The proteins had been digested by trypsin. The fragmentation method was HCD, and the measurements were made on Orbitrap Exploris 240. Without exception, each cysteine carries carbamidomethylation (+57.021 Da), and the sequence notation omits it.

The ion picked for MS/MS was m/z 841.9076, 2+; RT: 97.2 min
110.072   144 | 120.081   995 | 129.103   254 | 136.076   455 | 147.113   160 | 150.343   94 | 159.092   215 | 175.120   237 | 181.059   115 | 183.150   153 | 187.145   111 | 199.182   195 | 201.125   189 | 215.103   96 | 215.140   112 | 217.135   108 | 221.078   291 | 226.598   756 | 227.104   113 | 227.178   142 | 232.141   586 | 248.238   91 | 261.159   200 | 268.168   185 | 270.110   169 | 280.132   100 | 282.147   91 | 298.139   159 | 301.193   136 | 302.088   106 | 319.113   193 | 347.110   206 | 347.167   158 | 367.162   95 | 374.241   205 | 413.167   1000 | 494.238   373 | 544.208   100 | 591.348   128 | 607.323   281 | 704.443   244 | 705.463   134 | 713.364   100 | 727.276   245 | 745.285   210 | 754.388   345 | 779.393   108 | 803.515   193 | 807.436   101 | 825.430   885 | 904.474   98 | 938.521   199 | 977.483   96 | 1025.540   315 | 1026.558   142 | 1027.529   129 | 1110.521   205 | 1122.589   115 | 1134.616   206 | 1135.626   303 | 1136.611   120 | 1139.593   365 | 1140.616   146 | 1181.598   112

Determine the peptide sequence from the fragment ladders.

The precursor ion (m/z 841.9076, charge 2+) has a neutral mass of 1681.801 Da.

Beginning at water plus a proton (19.018), read the y ions from the C-terminus:
y1 175.120: +156.102 = R
y2 232.141: +57.021 = G
y3 347.167: +115.026 = D
y4 494.238: +147.071 = F
y5 607.323: +113.085 = L/I
y6 754.388: +147.065 = F
y7 825.430: +71.042 = A
y8 938.521: +113.091 = L/I
y9 1025.540: +87.019 = S
y10 1139.593: +114.053 = N
Taking the last y ion from MH+ leaves 543.21 = an unread stretch

Here is the b series, read from the N-terminus and starting from a proton (1.007):
b ion 298.139: +297.132 = an unread stretch
b ion 413.167: +115.028 = D
b ion 544.208: +131.041 = M
b ion 745.285: +201.077 = maybe N + S; order not shown

These steps get as far as (297.132 Da)DMNSLAFLFDGR, leaving the gaps open. I and L are not distinguished.

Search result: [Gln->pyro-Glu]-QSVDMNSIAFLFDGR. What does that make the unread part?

- [Gln->pyro-Glu]-QSV: calculated 297.132, observed 297.132
Peptide mass: 1681.777 Da (calculated).

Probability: 0.90
Peak annotations: F immonium 120.08; y1 175.12; b2-H2O 181.06; internal SI 201.13; internal VD 215.10; y2 232.14; internal FL 261.16; b3-H2O 280.13; b3 298.14; y3 347.17; b4 413.17; y4 494.24; b5 544.21; y5 607.32; b7-H2O 727.28; b7 745.29; y6 754.39; y7 825.43; y8 938.52; y9 1025.54; y10 1139.59